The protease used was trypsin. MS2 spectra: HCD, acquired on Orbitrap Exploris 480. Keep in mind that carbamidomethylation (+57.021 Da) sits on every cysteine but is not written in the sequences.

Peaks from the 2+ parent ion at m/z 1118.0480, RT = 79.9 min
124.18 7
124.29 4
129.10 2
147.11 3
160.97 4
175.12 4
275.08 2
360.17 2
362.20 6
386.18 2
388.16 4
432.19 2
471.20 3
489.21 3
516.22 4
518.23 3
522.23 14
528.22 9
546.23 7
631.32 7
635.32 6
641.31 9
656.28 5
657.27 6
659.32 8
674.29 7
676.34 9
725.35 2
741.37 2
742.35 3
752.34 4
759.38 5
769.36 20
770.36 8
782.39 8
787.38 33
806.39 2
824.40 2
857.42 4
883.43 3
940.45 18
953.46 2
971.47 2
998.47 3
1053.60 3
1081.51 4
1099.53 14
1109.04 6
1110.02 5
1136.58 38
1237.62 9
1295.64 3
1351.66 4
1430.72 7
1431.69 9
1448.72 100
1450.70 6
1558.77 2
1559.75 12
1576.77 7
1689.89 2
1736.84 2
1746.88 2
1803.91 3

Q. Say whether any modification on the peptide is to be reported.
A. No reportable modification.

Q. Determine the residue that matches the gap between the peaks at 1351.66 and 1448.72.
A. Subtraction gives 97.06, which matches the residue mass of proline (P) (97.05).

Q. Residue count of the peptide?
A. 21 residues long.

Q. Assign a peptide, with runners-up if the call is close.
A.
- IGTCGGLQPNTPVGTFICSQK	secure

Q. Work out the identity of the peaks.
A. 129.10 (y1-H2O), 147.11 (y1), 275.08 (int CGG), 362.20 (y3), 388.16 (int CGGL), 432.19 (b4), 471.20 (b5-H2O), 489.21 (b5), 522.23 (y4), 528.22 (b6-H2O), 546.23 (b6), 631.32 (a7), 635.32 (y5), 641.31 (b7-H2O), 659.32 (b7), 676.34 (y12^2+), 759.38 (a8), 769.36 (b8-H2O), 782.39 (y6), 787.38 (b8), 883.43 (y7), 940.45 (y8), 998.47 (b10), 1081.51 (b11-H2O), 1109.04 (p-H2O^2+), 1136.58 (y10), 1237.62 (y11), 1295.64 (b13), 1351.66 (y12), 1430.72 (y13-H2O), 1431.69 (y13-NH3), 1448.72 (y13), 1558.77 (y14-H2O), 1559.75 (y14-NH3), 1576.77 (y14), 1746.88 (y16), 1803.91 (y17)

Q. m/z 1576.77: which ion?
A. The identity of the m/z 1576.77 peak is y14: the last 14 residues (QPNTPVGTFICSQK), charge 1+.

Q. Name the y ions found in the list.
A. y1, y3, y4, y5, y6, y7, y8, y10, y11, y12, y13, y14, y16 and y17.